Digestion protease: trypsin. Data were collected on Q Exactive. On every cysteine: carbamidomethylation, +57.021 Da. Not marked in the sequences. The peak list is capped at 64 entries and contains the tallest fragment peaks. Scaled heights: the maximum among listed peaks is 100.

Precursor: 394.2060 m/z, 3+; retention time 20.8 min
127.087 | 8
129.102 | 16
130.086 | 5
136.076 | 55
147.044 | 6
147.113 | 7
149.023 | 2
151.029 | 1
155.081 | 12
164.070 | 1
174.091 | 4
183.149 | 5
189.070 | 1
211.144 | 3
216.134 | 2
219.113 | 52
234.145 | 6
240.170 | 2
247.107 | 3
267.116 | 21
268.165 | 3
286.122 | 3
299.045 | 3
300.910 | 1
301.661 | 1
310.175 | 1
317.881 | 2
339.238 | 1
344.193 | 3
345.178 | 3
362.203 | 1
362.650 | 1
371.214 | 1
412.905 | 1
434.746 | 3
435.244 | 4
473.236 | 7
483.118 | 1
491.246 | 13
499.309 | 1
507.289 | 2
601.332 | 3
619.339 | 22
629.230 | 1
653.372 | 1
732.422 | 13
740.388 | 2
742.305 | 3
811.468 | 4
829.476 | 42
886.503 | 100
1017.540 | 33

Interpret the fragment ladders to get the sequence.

The precursor has m/z 394.2060 and charge 3+, which gives a neutral mass of 1179.596 Da.

y series, C-terminal residue first, counted from water plus a proton (19.018):
y1 147.113: +128.095 = K
y2 234.145: +87.032 = S
y3 362.203: +128.058 = Q
y4 491.246: +129.043 = E
y5 619.339: +128.093 = K
y6 732.422: +113.083 = L/I
y7 829.476: +97.054 = P
y8 886.503: +57.027 = G
y9 1017.540: +131.037 = M
Intact peptide (MH+) less the final y ion: 163.06 = Y

The match is the peptide YMGPLKEQSK. Its calculated mass is 1179.596 Da. The mass differences alone cannot distinguish L from I.

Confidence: very strong, 99%
Annotation: 886.503 is y8, 136.076 is Y immonium, 829.476 is y7, 1017.540 is y9, 619.339 is y5, 267.116 is a2, 129.102 is y1-H2O, 732.422 is y6, 491.246 is y4, 155.081 is int. GP, 127.087 is int. GP-CO, 147.113 is y1, 473.236 is y4-H2O, 234.145 is y2, 183.149 is int. PL-CO, 130.086 is y1-NH3, 811.468 is y7-H2O, 435.244 is y8-NH3++, 344.193 is y3-H2O, 286.122 is int. MGP, 434.746 is y8-H2O++, 211.144 is int. PL, 345.178 is y3-NH3, 268.165 is int. GPL, 601.332 is y5-H2O, 216.134 is y2-H2O, 362.203 is y3, 339.238 is int. PLK, 189.070 is int. MG, 301.661 is y5-NH3++, 310.175 is y5++